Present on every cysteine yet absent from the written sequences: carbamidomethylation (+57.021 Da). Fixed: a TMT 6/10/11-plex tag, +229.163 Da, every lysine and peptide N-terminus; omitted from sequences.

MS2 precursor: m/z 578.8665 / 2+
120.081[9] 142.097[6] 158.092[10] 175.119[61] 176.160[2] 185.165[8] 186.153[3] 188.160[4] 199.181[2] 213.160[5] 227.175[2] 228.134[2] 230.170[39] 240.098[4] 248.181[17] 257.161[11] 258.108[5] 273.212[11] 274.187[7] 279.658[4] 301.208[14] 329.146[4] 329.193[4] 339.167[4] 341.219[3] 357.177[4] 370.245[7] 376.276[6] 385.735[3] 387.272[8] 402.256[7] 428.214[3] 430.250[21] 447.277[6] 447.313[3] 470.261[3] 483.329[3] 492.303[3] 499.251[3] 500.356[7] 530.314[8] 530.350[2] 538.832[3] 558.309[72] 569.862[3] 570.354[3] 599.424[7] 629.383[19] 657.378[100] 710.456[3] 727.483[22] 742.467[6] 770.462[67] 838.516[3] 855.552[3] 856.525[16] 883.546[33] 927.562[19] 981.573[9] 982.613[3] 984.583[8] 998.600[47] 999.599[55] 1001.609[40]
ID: AEQVILVR
Probability correct: 0.99
PTMs: only the fixed ones
Precursor mass error: +0.5 ppm
Matched intensity: 70%
Bonds covered: 7 of 7
Protein: Nectin cell adhesion molecule 2 (Nectin2, Q5FVC5)
Taxon: Rattus norvegicus
Observed mass: 1155.718 Da
Order not fixed by the main ion series: none
Matched peaks: 158.09 = y1-NH3; 175.12 = y1; 185.17 = internal-VI-CO; 199.18 = internal-IL-CO; 213.16 = internal-VI; 227.18 = internal-IL; 228.13 = internal-QV; 230.17 = tag ion; 240.10 = internal-EQ-H2O; 257.16 = y2-NH3; 258.11 = internal-EQ; 273.21 = a1; 274.19 = y2; 301.21 = b1; 339.17 = internal-EQV-H2O; 341.22 = internal-QVI; 357.18 = internal-EQV; 370.25 = y3-NH3; 387.27 = y3; 402.26 = a2; 430.25 = b2; 470.26 = internal-EQVI; 483.33 = y4-NH3; 500.36 = y4; 530.31 = a3; 558.31 = b3; 569.86 = parent-H2O^2+; 570.35 = parent-NH3^2+; 599.42 = y5; 629.38 = a4; 657.38 = b4; 710.46 = y6-NH3; 727.48 = y6; 742.47 = a5; 770.46 = b5; 838.52 = y7-H2O; 855.55 = a6; 856.53 = y7; 883.55 = b6; 982.61 = b7

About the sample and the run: Origin (species): Rattus norvegicus. Recorded for this sample: material: whole brain. Digested with trypsin. The instrument was Orbitrap Fusion, and the fragmentation method was HCD.